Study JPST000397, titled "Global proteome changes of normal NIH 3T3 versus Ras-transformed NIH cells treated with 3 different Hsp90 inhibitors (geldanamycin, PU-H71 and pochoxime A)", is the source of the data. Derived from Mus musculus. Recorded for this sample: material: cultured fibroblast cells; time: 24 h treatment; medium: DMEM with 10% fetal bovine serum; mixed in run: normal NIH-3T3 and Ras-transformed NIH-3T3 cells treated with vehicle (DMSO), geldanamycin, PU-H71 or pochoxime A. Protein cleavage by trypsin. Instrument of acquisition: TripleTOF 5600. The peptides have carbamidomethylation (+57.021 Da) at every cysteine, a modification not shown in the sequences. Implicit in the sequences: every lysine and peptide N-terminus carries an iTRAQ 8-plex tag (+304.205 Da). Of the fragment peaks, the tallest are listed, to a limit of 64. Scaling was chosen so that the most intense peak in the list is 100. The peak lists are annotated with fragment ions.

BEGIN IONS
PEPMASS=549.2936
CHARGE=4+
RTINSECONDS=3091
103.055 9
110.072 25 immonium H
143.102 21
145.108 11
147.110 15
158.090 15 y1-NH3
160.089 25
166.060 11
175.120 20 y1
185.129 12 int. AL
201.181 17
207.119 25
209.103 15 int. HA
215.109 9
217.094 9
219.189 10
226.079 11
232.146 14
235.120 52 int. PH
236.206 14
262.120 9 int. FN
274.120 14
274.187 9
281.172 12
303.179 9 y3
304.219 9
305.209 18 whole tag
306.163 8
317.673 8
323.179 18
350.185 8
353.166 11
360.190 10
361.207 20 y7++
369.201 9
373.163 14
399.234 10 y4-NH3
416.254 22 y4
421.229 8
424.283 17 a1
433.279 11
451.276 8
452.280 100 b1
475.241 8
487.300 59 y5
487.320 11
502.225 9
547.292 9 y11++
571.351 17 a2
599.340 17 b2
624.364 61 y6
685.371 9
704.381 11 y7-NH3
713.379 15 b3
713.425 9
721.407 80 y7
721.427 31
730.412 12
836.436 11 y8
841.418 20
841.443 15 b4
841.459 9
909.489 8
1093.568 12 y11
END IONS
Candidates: {"FFNQLFSGLDPHALAGR": "99%"}
Monoisotopic mass: 2193.1638 Da
Share of listed intensity explained: 57%
Cleavages seen: 12 of 16
Taxon: Mus musculus
Order taken from the database: L5-F6, S7-L9, A15-G16